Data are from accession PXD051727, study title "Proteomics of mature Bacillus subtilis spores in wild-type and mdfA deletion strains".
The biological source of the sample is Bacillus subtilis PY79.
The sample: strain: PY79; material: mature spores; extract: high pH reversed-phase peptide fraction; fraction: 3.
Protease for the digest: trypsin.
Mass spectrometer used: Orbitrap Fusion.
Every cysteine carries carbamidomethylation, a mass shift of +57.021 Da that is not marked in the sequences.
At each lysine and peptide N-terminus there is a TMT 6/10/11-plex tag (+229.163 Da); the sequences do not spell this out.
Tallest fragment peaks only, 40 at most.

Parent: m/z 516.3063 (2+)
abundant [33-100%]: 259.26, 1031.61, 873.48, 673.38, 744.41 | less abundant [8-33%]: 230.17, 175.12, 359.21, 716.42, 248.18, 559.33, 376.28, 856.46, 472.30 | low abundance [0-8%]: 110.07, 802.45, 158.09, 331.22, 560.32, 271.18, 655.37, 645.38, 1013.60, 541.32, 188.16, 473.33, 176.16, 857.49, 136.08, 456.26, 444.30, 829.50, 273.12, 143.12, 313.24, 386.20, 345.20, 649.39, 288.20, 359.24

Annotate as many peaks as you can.
mz,ion
1031.61,precursor
673.38,b4
744.41,b5
230.17,intact tag
175.12,y1
359.21,b1
716.42,a5
559.33,b3
472.30,b2
158.09,y1-NH3
331.22,a1
560.32,y5
271.18,y2-NH3
655.37,b4-H2O
645.38,a4
541.32,b3-H2O
857.49,b6
456.26,y4-NH3
444.30,a2
829.50,a6
273.12,internal SNA
386.20,internal ISNA
288.20,y2
359.24,y3

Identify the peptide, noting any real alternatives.
EISNALR
Conf.: 99%

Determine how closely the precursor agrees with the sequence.
The error is +0.6 ppm relative to the theoretical m/z of 516.3060.

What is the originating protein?
Cell shape-determining protein MreB (mreB, Q01465), residues 248 to 254.

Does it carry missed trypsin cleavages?
The peptide contains none.